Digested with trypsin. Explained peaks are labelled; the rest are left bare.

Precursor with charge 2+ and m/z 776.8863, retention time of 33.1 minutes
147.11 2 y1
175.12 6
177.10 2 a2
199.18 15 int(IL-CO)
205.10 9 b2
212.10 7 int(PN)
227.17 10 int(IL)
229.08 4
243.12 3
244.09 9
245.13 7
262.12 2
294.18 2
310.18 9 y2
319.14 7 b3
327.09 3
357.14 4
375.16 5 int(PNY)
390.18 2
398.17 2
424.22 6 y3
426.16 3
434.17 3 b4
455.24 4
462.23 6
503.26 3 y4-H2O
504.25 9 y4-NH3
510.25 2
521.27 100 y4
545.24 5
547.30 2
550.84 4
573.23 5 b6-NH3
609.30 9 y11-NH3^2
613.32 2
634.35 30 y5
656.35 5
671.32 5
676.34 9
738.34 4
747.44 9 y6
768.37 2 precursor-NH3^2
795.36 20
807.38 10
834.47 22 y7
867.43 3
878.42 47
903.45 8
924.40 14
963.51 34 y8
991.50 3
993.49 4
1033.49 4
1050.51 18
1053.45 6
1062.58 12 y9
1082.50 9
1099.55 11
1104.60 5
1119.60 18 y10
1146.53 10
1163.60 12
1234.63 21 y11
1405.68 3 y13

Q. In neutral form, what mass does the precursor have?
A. The calculation (m/z − 1.00728) × 2 returns 1551.758 Da.

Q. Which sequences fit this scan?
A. {"FGNN(+0.98)GVESILPNYK": 0.99}

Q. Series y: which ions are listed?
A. y1, y2, y3, y4, y5, y6, y7, y8, y9, y10, y11 and y13.

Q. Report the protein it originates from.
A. SNF1-related protein kinase catalytic subunit alpha KIN11 (KIN11, P92958), residues 8 to 21; the same sequence is also encoded elsewhere (other genes: 1).

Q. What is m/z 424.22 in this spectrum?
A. You are looking at y3 at m/z 424.22, which corresponds to the last 3 residues (NYK), charge 1+.

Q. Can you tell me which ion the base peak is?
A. m/z 521.27 is due to y4, that is, the last 4 residues (PNYK), charge 1+.